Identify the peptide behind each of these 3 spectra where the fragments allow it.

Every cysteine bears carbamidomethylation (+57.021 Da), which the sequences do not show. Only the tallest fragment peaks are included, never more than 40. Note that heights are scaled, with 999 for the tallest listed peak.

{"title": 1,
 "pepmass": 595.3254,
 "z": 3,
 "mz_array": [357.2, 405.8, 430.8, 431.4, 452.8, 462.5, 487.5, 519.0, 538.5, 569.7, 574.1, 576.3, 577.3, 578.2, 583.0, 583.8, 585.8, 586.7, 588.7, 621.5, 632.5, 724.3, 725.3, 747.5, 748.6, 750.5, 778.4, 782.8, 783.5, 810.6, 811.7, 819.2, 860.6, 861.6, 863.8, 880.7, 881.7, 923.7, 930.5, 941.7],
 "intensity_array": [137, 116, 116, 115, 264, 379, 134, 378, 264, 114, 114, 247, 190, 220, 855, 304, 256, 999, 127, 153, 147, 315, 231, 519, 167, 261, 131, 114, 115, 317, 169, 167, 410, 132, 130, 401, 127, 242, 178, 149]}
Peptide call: DLKPENLLLDSNGNLK with an M+1 precursor
Probability: 99%
Intensity explained: 39%
Cleavages seen: 7 of 15
Measured neutral mass: 1782.954 Da (M+1 peak)
Peak assignments:
405.8	b7^2
430.8	y8^2
431.4	y4
462.5	b8^2
487.5	y9^2
519.0	b9^2
576.3	b10^2
632.5	y6
747.5	y7
748.6	y7 13C
778.4	y14^2
810.6	b7
811.7	b7 13C
819.2	b15^2
860.6	y8
861.6	y8 13C
923.7	b8

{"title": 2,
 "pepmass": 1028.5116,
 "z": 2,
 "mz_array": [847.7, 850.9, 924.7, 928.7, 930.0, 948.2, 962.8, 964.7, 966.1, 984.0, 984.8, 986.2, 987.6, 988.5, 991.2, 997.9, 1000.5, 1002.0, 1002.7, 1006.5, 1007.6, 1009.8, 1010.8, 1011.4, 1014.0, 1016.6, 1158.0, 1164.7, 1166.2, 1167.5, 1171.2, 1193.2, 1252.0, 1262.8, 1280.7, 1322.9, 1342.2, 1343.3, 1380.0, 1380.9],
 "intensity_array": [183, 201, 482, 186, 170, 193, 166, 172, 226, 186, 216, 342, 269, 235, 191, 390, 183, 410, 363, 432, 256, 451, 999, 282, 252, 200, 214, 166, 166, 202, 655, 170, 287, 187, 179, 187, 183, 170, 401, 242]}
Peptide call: AEAFADAGADVLFIDALMSK with an M+1 precursor
Probability: 60%
Not ruled out: RAQGGPGGPGGLGGPMDFGRSK (10%); other (30%)
Different peptides fit this precursor.
Measured neutral mass: 2055.009 Da (M+1 peak)
Peak assignments for the leading candidate:
924.7	y8
1252.0	y11
1322.9	y12
1380.0	y13
1380.9	y13 13C

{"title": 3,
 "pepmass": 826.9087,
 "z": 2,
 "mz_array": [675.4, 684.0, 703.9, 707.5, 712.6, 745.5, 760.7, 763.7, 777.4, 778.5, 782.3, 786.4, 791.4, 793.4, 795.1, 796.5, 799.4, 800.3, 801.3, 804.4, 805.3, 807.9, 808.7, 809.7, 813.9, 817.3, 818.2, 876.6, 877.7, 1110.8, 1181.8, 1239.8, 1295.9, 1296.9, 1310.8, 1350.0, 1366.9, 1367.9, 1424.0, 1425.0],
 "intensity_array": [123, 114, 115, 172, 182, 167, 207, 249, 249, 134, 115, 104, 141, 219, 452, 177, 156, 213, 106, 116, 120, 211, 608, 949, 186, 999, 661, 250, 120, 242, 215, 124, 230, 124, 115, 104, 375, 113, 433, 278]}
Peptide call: LTHTGPGVLSM(ox)ANAGPN
Probability: 99%
Intensity explained: 32%
Cleavages seen: 7 of 16
Measured neutral mass: 1651.803 Da
Specificity: one end was not made by the enzyme
Peak assignments:
745.5	b8-H2O
763.7	b8
777.4	y8
778.5	y8 13C
876.6	b9
877.7	b9 13C
1110.8	b11
1181.8	b12
1295.9	b13
1296.9	b13 13C
1366.9	b14
1367.9	b14 13C
1424.0	b15
1425.0	b15 13C

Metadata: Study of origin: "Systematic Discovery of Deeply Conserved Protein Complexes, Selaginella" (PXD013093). Species: Selaginella moellendorffii. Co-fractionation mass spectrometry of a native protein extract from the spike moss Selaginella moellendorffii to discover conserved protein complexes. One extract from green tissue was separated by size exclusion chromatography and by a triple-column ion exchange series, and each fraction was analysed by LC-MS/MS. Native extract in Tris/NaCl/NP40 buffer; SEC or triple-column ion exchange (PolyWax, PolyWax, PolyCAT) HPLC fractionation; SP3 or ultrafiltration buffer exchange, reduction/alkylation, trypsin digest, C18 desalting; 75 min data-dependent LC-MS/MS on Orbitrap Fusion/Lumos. Sample details: run type: fraction series; material: green tissue; extract: native protein extract, size exclusion chromatography; fraction: SEC fraction 30. Digestion: trypsin. The instrument used was Orbitrap Fusion Lumos. MS2 resolution: low (0.5 m/z tolerance).